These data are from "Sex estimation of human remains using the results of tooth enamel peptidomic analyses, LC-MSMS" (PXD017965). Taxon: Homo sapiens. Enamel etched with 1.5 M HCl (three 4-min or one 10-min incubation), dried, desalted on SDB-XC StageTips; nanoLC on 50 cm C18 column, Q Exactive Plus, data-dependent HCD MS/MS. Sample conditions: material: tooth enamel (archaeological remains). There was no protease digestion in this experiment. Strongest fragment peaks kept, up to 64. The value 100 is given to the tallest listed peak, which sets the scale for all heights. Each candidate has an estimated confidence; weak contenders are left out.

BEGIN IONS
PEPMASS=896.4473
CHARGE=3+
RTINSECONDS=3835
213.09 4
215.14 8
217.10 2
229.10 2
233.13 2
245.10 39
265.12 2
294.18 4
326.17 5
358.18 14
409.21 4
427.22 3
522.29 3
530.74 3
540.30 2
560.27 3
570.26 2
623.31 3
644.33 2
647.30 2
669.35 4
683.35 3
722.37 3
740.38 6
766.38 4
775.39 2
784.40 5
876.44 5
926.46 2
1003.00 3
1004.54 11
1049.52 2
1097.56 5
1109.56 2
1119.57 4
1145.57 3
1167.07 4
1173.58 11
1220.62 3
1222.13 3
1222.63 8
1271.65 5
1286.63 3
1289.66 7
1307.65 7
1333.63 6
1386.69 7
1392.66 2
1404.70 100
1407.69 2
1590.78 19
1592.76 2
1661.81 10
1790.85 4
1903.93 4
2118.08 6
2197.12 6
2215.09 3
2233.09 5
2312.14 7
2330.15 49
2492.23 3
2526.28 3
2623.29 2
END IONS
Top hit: PM(ox)LPDLTLEAWPSTDKTKREEVD
ID confidence: secure, 98%
Elemental formula: C117H187N29O41S; Backbone bonds with an ion: 18 of 22; Species: Homo sapiens; Precursor neutral mass: 2686.320 Da
Ions assigned: 1404.70 [y12]; 2330.15 [y20]; 245.10 [b2]; 1590.78 [y13]; 358.18 [b3]; 1004.54 [y8]; 1661.81 [y14]; 1222.63 [y21++ M+1]; 215.14 [internal-LT]; 2312.14 [y20-H2O]; 1307.65 [y11]; 1386.69 [y12-H2O]; 2118.08 [y18]; 2197.12 [b19]; 876.44 [y7]; 326.17 [internal-LPD]; 1097.56 [b10]; 2233.09 [y19]; 784.40 [b7]; 766.38 [b7-H2O]; 1790.85 [y15]; 669.35 [internal-PDLTLE]; 294.18 [b3-CH4SO]; 213.09 [internal-PD]; 1903.93 [y16]; 1119.57 [y9]; 2215.09 [y19-H2O]; 1222.13 [y21++]; 683.35 [b6]; 1003.00 [y17++]; 1286.63 [y22-H2O++]; 2526.28 [y22-CH4SO]; 427.22 [internal-PDLT]; 1220.62 [y10]; 570.26 [b5]; 775.39 [y6]; 217.10 [a2]; 540.30 [internal-PDLTL]; 647.30 [y5]